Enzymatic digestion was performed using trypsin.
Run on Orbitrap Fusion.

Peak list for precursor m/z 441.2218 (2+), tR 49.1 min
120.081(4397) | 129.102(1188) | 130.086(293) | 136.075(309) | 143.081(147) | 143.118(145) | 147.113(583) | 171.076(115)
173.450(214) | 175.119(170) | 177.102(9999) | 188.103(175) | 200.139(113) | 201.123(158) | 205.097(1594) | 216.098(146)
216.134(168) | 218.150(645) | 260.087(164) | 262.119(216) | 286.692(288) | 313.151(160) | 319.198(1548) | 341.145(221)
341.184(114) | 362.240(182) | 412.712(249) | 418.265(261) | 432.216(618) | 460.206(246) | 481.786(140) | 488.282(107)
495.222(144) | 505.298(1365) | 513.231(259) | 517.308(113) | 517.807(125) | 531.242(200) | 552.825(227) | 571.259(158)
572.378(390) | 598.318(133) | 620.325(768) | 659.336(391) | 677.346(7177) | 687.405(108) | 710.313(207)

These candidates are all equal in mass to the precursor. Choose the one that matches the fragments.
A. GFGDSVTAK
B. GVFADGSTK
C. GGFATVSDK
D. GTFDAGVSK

It's A: GFGDSVTAK. Matched b and y fragment ions: 10 for A, 2 for B, 4 for C and 2 for D.

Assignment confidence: 0.99
Ions assigned:
120.081  immonium F
129.102  y1-H2O
130.086  y1-NH3
147.113  y1
177.102  a2
200.139  y2-H2O
201.123  y2-NH3
205.097  b2
218.150  y2
260.087  internal GDS
262.119  b3
319.198  y3
412.712  y8^2+
418.265  y4
432.216  prec-H2O^2+
505.298  y5
620.325  y6
659.336  y7-H2O
677.346  y7